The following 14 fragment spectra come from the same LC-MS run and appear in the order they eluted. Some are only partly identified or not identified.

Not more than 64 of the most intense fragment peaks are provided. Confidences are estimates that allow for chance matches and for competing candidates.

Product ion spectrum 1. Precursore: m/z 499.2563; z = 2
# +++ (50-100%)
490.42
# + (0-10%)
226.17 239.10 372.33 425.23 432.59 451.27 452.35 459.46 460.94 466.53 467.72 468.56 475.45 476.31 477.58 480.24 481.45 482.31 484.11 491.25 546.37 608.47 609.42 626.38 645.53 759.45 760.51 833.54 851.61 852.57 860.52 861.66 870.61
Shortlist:
#1 HTNVSSPQK - 0.99
Peak annotations:
490.42  parent-H2O^2
759.45  y7
860.52  y8
239.10  b2
372.33  y3
608.47  b6-H2O
851.61  b8
626.38  b6
452.35  b4
459.46  y4
546.37  y5
861.66  y8 13C
852.57  b8 13C
760.51  y7 13C

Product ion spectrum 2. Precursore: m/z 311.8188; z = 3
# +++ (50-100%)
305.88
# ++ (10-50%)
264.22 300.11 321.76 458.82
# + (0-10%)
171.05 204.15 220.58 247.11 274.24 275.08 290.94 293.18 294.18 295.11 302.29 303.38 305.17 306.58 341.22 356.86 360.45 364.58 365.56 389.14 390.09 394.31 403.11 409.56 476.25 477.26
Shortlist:
#1 QYDSVHGK - 0.99
Peak annotations:
305.88  parent-H2O^3
264.22  y5^2 or a2
321.76  y6^2
390.09  b3-NH3
341.22  y3
403.11  y7^2

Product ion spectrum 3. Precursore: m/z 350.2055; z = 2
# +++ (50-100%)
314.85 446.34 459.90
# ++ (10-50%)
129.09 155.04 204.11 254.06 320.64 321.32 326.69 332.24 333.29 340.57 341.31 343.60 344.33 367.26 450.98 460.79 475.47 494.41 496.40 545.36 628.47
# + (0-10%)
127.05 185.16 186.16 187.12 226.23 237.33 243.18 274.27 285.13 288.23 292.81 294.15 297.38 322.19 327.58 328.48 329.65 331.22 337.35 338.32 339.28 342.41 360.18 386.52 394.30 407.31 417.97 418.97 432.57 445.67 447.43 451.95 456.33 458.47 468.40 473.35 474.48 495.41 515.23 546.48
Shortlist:
#1 [Delta:H(2)C(2)]-AGVIEGK - 0.80
Peak annotations:
446.34  y4
155.04  b2
204.11  y2
545.36  y5
254.06  b3
341.31  parent-H2O^2
129.09  y1-H2O
496.40  b5
367.26  b4
127.05  a2
546.48  y5 13C
447.43  y4 13C
187.12  y2-NH3
186.16  y2-H2O
226.23  a3

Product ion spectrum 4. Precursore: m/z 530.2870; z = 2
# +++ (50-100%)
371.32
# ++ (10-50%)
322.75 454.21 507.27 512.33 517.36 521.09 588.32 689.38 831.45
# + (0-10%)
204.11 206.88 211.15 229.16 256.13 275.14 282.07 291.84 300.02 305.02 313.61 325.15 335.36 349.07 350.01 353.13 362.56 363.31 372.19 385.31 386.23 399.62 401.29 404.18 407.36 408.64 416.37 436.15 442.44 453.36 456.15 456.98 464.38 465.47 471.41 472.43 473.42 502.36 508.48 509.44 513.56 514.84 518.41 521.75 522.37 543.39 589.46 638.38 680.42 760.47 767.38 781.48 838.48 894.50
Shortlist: not identified

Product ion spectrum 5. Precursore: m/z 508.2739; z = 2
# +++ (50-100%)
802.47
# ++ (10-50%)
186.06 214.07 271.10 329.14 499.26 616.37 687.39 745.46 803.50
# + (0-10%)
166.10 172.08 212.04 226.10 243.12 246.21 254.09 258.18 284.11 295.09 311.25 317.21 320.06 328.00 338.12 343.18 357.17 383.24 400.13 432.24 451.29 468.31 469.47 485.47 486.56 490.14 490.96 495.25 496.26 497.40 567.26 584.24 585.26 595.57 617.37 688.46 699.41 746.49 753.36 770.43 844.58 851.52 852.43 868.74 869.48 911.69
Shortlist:
#1 [Carbamidomethyl]-GVDALADAVK - 0.55
Peak annotations:
802.47  y8
499.26  parent-H2O^2
186.06  a2
214.07  b2
803.50  y8 13C
687.39  y7
616.37  y6
329.14  b3
432.24  y4
400.13  b4
869.48  b9
688.46  y7 13C
584.24  b6
317.21  y3
496.26  b5-NH3
451.29  y9^2
617.37  y6 13C
585.26  b6 13C
497.40  b5-NH3 13C

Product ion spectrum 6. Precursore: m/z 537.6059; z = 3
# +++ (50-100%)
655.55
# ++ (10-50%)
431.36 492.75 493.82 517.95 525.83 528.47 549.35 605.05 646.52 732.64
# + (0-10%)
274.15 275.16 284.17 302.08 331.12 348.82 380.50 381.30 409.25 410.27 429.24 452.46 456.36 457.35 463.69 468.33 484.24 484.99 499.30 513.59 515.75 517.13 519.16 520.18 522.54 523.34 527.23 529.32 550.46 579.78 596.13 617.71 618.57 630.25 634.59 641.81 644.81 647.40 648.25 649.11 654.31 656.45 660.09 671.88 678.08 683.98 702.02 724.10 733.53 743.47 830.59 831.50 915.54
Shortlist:
#1 N[Deamidated]WTQIRDFPAPHK - 0.95
Peak annotations:
655.55  y11^2
646.52  y11-H2O^2
605.05  y10^2
549.35  y5
732.64  b12^2
302.08  b2
274.15  a2
381.30  y3
915.54  b7
550.46  y5 13C

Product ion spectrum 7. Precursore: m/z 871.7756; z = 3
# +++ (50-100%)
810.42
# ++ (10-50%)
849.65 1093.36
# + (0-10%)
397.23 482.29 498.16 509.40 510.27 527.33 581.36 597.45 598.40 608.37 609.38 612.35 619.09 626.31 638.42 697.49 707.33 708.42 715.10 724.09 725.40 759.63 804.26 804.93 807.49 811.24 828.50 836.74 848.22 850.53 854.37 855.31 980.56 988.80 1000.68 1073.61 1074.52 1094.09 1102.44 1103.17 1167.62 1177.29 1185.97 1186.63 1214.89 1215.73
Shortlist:
#1 ANPQGGISNQEAPIHVSNVMPLDPK - 0.90
Peak annotations:
810.42  y23^3
1093.36  y21-H2O^2 or y21-NH3^2
1102.44  y21^2
988.80  y18^2
725.40  b8
1214.89  y23^2
724.09  y13^2
759.63  y14^2
708.42  b8-NH3

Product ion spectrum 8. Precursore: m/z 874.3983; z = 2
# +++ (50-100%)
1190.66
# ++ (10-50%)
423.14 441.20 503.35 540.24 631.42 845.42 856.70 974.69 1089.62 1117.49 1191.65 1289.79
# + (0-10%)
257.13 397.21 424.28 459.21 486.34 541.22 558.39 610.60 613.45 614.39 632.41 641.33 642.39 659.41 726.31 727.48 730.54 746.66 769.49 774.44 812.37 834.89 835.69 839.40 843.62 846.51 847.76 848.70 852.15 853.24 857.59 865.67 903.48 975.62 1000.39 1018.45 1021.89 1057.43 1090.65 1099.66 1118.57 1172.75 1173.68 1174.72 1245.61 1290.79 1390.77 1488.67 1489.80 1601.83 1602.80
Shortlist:
#1 [Delta:H(2)C(2)]-DDTTVTDEDVQNELK - 0.85
Peak annotations:
1190.66  y10
540.24  b5-H2O
1191.65  y10 13C
1089.62  y9
441.20  b4-H2O
845.42  y7
423.14  y7^2
631.42  y5
1117.49  b10
1289.79  y11
503.35  y4
974.69  y8
1173.68  y10-NH3
1090.65  y9 13C
1601.83  b14
1018.45  b9
1290.79  y11 13C
903.48  b8
659.41  b6
558.39  b5
730.54  y6
846.51  y7 13C
1118.57  b10 13C
541.22  b5-H2O 13C
1602.80  b14 13C
1174.72  y10-NH3 13C
641.33  b6-H2O
1245.61  b11
459.21  b4
1488.67  b13
1172.75  y10-H2O
613.45  y5-H2O
975.62  y8 13C
746.66  y13^2
1489.80  b13 13C
1000.39  b9-H2O
632.41  y5 13C
1390.77  y12
865.67  parent-H2O^2
1099.66  b10-H2O
486.34  y4-NH3
774.44  b7
257.13  b2

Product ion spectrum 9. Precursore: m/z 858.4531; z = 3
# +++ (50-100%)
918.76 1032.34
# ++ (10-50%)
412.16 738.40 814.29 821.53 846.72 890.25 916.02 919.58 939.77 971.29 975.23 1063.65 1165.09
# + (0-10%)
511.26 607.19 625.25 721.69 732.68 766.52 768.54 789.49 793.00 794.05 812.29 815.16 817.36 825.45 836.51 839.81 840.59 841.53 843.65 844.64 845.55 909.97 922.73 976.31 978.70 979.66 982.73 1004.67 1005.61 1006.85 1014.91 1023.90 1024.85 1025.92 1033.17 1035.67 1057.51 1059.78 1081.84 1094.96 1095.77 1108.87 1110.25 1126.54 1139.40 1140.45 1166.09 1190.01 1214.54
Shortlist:
#1 [Delta:H(2)C(2)]-VGNDVNIGPFAHIRPDSVIGNEVK - 0.85
Peak annotations:
918.76  y17^2
1032.34  y19^2
890.25  y16^2
975.23  y18^2
412.16  b4
738.40  b7
1165.09  b22^2
625.25  b6
1081.84  y20^2
845.55  y8
732.68  y13^2
511.26  b5
1057.51  y10
1139.40  y21^2

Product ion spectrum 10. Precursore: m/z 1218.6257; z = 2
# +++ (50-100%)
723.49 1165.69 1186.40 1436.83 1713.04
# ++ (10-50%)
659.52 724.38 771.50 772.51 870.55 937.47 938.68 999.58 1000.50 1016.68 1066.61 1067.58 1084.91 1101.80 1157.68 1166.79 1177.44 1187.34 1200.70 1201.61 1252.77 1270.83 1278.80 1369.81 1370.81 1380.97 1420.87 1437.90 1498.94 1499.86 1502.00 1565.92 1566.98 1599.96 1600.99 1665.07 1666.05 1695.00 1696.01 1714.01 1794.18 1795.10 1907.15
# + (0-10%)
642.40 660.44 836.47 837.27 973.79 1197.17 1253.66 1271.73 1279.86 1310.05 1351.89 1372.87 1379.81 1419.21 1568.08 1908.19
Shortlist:
#1 AKDDVIEVEGTIVETLPNAM[Oxidation]FK as its M+1 isotope - 0.99
Peak annotations:
723.49  y6
1165.69  y10
1436.83  y13
1713.04  b16
1565.92  y14
1714.01  b16 13C
999.58  b9
1066.61  y9
870.55  b8
1695.00  b16-H2O
1166.79  y10 13C
1369.81  b13
1665.07  y15
1437.90  y13 13C
1270.83  b12
1566.98  y14 13C
1278.80  y11
937.47  y8
1696.01  b16-H2O 13C
1252.77  b12-H2O
1498.94  b14
724.38  y6 13C
1499.86  b14 13C
1000.50  b9 13C
1599.96  b15
1067.58  y9 13C
1370.81  b13 13C
1157.68  b11
1666.05  y15 13C
1907.15  y17
771.50  b7
642.40  b6
1253.66  b12-H2O 13C
1271.73  b12 13C
1279.86  y11 13C
836.47  y7
1351.89  b13-H2O
1379.81  y12
1908.19  y17 13C

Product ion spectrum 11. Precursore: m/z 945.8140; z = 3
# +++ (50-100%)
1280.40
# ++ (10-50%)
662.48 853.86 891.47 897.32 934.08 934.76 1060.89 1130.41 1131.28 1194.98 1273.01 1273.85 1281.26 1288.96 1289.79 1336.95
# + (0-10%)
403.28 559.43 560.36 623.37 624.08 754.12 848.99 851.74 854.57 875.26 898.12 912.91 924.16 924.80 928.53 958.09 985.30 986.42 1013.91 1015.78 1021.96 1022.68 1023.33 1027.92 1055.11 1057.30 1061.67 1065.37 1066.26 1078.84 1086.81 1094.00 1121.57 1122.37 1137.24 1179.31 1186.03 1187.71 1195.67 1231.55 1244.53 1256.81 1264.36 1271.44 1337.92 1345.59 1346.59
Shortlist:
#1 QYGVESQEVLNQ[Deamidated]VDRLNRMISDLK - 0.45
#2 QYGVESQEVLN[Deamidated]QVDRLNRMISDLK - 0.30
#3 QYGVESQEVLNQVDRLN[Deamidated]RMISDLK - 0.15
Positional isomers that this scan does not fully resolve.
Peak annotations under the best match:
1288.96  b22^2
1273.01  y22^2
1194.98  y20^2
897.32  b23^3 or y23-H2O^3
1130.41  y19^2
1022.68  y17^2
1086.81  y18^2
958.09  y16^2
1187.71  b20^2

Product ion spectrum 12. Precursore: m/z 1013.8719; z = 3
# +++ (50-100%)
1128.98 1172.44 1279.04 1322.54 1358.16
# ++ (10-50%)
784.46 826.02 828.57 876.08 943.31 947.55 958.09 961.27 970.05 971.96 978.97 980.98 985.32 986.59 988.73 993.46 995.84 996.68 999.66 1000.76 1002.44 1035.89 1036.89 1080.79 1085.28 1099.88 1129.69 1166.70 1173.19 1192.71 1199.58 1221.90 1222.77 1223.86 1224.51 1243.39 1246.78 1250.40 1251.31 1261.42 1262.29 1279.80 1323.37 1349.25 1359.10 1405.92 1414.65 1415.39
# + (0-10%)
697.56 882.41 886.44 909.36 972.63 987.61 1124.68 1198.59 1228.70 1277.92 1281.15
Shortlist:
#1 [Delta:H(2)C(2)]-SVIASGGVSSVADLEALARNEADGVSGAIIGK - 0.30
Peak annotations:
1172.44  y24^2
1358.16  y29^2
1322.54  y28^2
1279.04  y27^2
1128.98  y23^2
1414.65  y30^2
1250.40  y26^2
1035.89  y21^2
1221.90  y25^2
1085.28  y22^2
784.46  b9

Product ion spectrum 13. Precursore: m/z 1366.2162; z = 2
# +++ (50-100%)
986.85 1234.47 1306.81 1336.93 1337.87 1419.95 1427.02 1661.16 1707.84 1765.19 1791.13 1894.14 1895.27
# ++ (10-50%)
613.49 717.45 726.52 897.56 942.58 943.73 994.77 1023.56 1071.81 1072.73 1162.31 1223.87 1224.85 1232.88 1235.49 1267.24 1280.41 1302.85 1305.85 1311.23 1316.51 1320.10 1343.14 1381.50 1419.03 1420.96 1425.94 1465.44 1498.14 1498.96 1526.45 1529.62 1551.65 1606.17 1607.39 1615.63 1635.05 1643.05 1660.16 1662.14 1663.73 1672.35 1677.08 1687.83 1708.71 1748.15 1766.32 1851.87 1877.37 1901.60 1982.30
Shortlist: no peptide assigned

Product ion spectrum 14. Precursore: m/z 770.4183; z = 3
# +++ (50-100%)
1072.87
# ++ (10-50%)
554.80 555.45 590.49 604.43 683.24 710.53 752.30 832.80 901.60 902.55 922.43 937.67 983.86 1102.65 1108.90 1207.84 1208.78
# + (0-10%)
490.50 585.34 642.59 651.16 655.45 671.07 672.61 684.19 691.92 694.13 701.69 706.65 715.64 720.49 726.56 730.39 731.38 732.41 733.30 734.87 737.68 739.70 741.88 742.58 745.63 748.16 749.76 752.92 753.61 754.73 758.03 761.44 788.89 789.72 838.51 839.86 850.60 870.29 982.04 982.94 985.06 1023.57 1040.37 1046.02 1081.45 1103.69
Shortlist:
#1 [Delta:H(2)C(2)]-AGIERALLEEVPGVVEVEQVF - 0.35
Peak annotations:
1072.87  b20^2
604.43  b11^2
1207.84  b11
1102.65  y10
554.80  b10^2
1108.90  b10
1208.78  b11 13C
1103.69  y10 13C
720.49  b7-NH3
737.68  b7
490.50  b9^2
850.60  b8

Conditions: This sample is of Bacillus subtilis subsp. subtilis str. 168 origin. The sample: strain: 168 trp+; material: cells (intracellular proteins); extract: Lys-C digest; method: LTQ Orbitrap Elite, CID. Precursor fragmentation: CID. Fragments were measured at unit resolution, so match them within 0.5 m/z.